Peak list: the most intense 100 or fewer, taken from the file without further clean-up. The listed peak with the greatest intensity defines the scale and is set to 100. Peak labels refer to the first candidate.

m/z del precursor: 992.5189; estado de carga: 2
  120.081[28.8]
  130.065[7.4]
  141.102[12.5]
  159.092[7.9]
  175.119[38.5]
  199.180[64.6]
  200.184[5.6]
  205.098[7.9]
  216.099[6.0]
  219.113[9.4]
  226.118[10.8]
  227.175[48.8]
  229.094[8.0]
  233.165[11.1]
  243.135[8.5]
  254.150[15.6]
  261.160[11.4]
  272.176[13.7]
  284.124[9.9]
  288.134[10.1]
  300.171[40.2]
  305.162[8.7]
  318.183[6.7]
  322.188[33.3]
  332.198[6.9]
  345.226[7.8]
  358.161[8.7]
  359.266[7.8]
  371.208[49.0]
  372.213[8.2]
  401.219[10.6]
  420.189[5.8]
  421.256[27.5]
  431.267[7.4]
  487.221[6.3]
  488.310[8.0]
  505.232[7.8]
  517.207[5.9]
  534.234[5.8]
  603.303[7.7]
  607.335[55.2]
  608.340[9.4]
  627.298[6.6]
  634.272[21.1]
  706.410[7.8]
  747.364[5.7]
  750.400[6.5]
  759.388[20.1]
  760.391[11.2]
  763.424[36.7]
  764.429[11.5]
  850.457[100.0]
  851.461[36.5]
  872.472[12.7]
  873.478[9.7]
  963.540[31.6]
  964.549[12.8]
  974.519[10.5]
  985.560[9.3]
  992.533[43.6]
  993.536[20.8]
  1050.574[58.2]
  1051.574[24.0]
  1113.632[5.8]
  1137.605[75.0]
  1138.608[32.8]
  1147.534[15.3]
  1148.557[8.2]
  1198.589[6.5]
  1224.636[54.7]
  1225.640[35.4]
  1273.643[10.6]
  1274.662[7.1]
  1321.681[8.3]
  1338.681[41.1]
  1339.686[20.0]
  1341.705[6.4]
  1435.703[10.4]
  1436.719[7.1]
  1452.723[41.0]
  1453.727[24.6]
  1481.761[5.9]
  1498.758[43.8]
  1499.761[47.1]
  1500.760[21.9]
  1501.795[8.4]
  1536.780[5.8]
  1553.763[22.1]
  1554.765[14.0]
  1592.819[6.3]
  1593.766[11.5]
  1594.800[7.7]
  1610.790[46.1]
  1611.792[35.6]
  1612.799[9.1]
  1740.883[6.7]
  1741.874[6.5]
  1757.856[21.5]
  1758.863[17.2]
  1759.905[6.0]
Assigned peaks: 175.119 [y1 +R], 322.188 [y2 +F], 421.256 [y3 +V], 607.335 [y4 +W], 706.410 [y5 +V], 763.424 [y6 +G], 850.457 [y7 +S], 963.540 [y8 +I], 1050.574 [y9 +S], 1137.605 [y10 +S], 1224.636 [y11 +S], 1338.681 [y12 +N], 1452.723 [y13 +N], 1553.763 [y14 +T], 1610.790 [y15 +G], 1757.856 [y16 +F], 227.175 [b2 +IL], 431.267 [b4 +FG], 305.162 [y2-NH3], 1435.703 [y13-NH3], 1593.766 [y15-NH3], 199.180 [a2], 205.098 [int(FG)], 216.099 [int(TN)], 229.094 [int(NN)], 233.165 [int(LF-CO)], 261.160 [int(LF)], 318.183 [int(LFG)], 420.189 [int(FGTN)], 120.081 [Imm-F], 159.092 [Imm-W], 200.184 [a2 isotope], 608.340 [y4 isotope], 764.429 [y6 isotope], 851.461 [y7 isotope], 964.549 [y8 isotope], 1051.574 [y9 isotope], 1138.608 [y10 isotope], 1225.640 [y11 isotope], 1339.686 [y12 isotope], 1453.727 [y13 isotope], 1554.765 [y14 isotope], 1611.792 [y15 isotope], 1612.799 [y15 2nd isotope], 1758.863 [y16 isotope]
Peptide call: ILFGTNNSSSISGVWVFR
Estimated confidence: confident
Monoisotopic mass: 1983.0214 Da
Precursor error: +0.9 ppm
Intensity explained: 64%
Bond coverage: 16 of 17
From protein: Elongation factor 1-gamma (EEF1G, P26641)
Observed mass: 1983.023 Da
Order not fixed by the main ion series: none

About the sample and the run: Sampled organism(s): Homo sapiens. Sample details: clinical group: histologically normal; time: adult; material: monocytes; extract: basic reversed-phase peptide fractionation; method: basic reversed-phase fractionation, LTQ Orbitrap Elite; fraction: 07. Fragmentation: HCD.